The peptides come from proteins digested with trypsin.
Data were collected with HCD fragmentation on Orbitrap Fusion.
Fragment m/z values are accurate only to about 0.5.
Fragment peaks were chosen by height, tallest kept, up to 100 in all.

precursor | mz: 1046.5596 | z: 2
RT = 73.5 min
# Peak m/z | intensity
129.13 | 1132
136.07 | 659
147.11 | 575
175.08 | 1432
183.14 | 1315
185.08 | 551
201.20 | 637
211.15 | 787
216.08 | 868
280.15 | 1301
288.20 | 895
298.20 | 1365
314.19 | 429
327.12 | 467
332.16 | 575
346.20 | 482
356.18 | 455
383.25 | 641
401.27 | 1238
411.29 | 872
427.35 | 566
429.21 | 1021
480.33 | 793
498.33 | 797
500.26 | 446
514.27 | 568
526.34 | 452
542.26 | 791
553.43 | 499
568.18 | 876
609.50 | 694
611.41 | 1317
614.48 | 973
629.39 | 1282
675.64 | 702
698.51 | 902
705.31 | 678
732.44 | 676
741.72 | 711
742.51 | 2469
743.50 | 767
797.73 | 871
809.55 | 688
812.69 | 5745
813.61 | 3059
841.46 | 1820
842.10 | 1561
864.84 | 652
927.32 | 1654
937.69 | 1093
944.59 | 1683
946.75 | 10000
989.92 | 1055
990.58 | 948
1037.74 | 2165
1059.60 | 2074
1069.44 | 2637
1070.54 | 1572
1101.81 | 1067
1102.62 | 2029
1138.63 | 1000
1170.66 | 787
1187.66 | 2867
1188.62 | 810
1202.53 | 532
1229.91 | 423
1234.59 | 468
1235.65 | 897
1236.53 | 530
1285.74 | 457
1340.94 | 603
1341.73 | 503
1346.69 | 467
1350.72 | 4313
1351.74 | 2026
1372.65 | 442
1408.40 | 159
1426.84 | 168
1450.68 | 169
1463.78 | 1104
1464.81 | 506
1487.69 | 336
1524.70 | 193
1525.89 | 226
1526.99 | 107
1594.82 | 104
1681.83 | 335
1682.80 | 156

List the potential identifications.
LSPISMLYQDSDKNVILR
Conf.: 0.99
Next best: none close

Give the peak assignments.
imm Y 136.07
y1 175.08
b2-H2O 183.14
b2 201.20
b3-H2O 280.15
y2 288.20
b3 298.20
y3 401.27
b4 411.29
b5-H2O 480.33
b5 498.33
y4 500.26
b6-H2O 611.41
y5 614.48
b6 629.39
y12++ 732.44
y6 or b7 742.51
y14++ 841.46
y16-H2O++ 937.69
y8 944.59
y16++ 946.75
y17++ 989.92
precursor-H2O++ 1037.74
y9 1059.60
y10-NH3 1170.66
y10 1187.66
y10 13C 1188.62
b11 1235.65
b11 13C 1236.53
y11 1350.72
y11 13C 1351.74
y12 1463.78
y12 13C 1464.81
y13 1594.82
y14 1681.83
y14 13C 1682.80